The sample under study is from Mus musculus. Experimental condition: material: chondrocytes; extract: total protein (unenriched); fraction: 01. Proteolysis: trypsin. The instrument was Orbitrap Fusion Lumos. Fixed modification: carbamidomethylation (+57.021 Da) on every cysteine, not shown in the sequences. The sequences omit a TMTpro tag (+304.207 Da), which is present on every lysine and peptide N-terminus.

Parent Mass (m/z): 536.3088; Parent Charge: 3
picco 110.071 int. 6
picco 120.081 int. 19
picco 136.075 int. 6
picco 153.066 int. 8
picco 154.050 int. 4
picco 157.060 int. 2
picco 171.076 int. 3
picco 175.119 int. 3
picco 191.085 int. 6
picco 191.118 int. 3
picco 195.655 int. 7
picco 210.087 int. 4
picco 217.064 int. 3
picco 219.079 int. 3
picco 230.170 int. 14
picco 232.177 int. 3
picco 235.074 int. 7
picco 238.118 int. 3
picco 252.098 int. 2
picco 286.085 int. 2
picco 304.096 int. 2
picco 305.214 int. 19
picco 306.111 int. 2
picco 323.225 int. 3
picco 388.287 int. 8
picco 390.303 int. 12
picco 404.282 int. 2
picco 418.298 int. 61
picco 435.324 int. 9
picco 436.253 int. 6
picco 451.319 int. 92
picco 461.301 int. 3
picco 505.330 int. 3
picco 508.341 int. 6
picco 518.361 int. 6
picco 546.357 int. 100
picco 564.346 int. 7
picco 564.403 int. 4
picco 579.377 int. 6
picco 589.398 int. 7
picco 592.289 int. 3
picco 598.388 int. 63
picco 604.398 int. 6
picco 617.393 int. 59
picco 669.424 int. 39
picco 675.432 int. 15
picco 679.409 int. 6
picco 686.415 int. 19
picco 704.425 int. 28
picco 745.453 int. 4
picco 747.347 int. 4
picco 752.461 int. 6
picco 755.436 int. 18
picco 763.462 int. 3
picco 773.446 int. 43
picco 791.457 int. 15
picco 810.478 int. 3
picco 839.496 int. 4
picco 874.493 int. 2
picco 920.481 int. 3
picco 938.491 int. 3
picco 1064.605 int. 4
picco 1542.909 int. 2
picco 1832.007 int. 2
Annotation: 451.319 y1 +K | 598.388 y2 +F | 669.424 y3 +A | 418.298 b1 +I | 546.357 b2 +Q | 617.393 b3 +A | 704.425 b4 +S | 791.457 b5 +S | 938.491 b6 +M[Oxidation] | 752.461 y4-CH4SO | 839.496 y5-CH4SO | 686.415 b4-H2O | 773.446 b5-H2O | 874.493 b6-CH4SO | 920.481 b6-H2O | 390.303 a1 | 518.361 a2 | 589.398 a3 | 763.462 a5 | 191.085 int. M[Oxidation]A-CO | 217.064 int. SM[Oxidation]-H2O | 219.079 int. M[Oxidation]A | 235.074 int. SM[Oxidation] | 306.111 int. SM[Oxidation]A | 120.081 imm F | 305.214 whole tag
Best match: IQASSM[Oxidation]AFK (confidence 0.99)
Mods: oxidation on M6
Elemental formula: C59[13C]14H121N13[15N]4O20S
Calculated mass: 1605.9046 Da
Error: +0.0 ppm
Share of listed intensity explained: 76%
Bonds covered: 8 of 8
Source protein: Transgelin-2 (Tagln2, Q9WVA4)
Protein positions: 80-88
Species: Mus musculus
Precursor neutral mass: 1605.905 Da
Residues the ladder does not order: none